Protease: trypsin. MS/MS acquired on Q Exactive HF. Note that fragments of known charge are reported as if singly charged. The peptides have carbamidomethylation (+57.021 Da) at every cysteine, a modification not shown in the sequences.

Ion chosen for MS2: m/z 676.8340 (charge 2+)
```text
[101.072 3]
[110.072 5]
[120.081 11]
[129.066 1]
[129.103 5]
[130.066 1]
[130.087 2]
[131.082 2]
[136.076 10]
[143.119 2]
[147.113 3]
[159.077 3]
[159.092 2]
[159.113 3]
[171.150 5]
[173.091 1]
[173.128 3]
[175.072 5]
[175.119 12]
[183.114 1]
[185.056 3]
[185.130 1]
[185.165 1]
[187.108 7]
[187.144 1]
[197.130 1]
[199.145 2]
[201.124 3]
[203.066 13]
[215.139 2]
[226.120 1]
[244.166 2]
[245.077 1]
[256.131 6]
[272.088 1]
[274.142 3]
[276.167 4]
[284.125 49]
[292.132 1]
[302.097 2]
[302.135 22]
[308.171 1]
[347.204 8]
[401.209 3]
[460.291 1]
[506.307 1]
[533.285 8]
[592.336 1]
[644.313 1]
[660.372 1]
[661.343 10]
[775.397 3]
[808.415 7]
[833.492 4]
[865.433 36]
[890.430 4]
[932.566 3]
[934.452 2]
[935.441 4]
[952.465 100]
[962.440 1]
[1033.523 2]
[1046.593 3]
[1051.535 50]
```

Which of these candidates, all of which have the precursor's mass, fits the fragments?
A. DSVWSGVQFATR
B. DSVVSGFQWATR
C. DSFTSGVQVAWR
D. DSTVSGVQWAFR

B
Per candidate, the matched b and y ions number 6 for A, 11 for B, 2 for C and 2 for D.

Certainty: confident, 99%
Ions assigned: 952.465 [y8], 1051.535 [y9], 284.125 [b3-18], 865.433 [y7], 302.135 [b3], 203.066 [b2], 175.119 [y1], 120.081 [imm(F)], 661.343 [y5], 347.204 [y3], 533.285 [y4], 808.415 [y6], 187.108 [int(SV)], 171.150 [int(VV-28)], 175.072 [a2], 276.167 [y2], 935.441 [y8-17], 185.056 [b2-18], 101.072 [imm(Q)], 274.142 [a3], 159.113 [int(SV-28)], 159.092 [imm(W)], 1033.523 [y9-18], 934.452 [y8-18], 199.145 [int(VV)], 644.313 [y5-17], 292.132 [int(SGF)], 173.091 [int(AT)]